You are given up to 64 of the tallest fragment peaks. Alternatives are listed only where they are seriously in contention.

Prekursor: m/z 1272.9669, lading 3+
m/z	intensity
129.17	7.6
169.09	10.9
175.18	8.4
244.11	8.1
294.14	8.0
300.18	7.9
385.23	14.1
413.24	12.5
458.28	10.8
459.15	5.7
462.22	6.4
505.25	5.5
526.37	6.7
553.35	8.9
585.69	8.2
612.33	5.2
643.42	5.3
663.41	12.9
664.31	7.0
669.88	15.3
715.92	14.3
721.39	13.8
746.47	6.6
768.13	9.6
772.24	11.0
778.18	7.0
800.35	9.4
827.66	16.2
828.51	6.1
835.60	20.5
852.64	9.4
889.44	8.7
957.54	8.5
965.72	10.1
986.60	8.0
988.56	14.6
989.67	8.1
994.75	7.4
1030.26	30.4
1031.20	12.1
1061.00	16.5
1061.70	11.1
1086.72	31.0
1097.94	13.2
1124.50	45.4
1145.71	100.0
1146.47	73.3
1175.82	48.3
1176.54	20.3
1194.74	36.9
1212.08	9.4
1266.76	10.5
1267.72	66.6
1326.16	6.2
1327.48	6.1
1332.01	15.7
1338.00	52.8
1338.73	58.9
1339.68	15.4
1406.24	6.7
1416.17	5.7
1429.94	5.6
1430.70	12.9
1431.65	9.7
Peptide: LADIIHHWNANRLDLFEISQPTEDLEFHGVMR
ID confidence: 99%
Mods: none | Formula: C171H258N48O50S | Calculated mass: 3815.8842 Da | Species: Mus musculus | Observed mass: 3815.879 Da | Residues the ladder does not order: L1-D3, N9-N11, L15-F16, S19-Q20, P21-D24, L25-E26, F27-H28, G29-M31
Matched peaks:
y1 175.18
y4 462.22
y6 746.47
y8 988.56
y12 1430.70
y12(2+) 715.92
y21(2+) 1266.76
y24(2+) 1416.17
y27(3+) 1097.94
b3 300.18
b4 413.24
b5 526.37
b6 663.41
b7 800.35
b8 986.60
b11(2+) 643.42
b12(2+) 721.39
b13(2+) 778.18
b14(2+) 835.60
b16(2+) 965.72
b17(2+) 1030.26
b18(2+) 1086.72
b24-H2O(2+) 1406.24
a4 385.23
b6 M+1 664.31
y8 M+1 989.67
y12 M+1 1431.65

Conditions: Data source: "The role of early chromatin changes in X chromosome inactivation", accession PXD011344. Sample organism: Mus musculus. The sample: strain: TX1072 female embryonic stem cell line or derived clone; material: embryonic stem cell nuclear extract; extract: anti-FLAG immunoprecipitation, on-bead digest. The digesting enzyme was trypsin. Spectra were recorded on Orbitrap Fusion using HCD fragmentation. Low-resolution MS/MS; allow 0.5 m/z on fragment masses.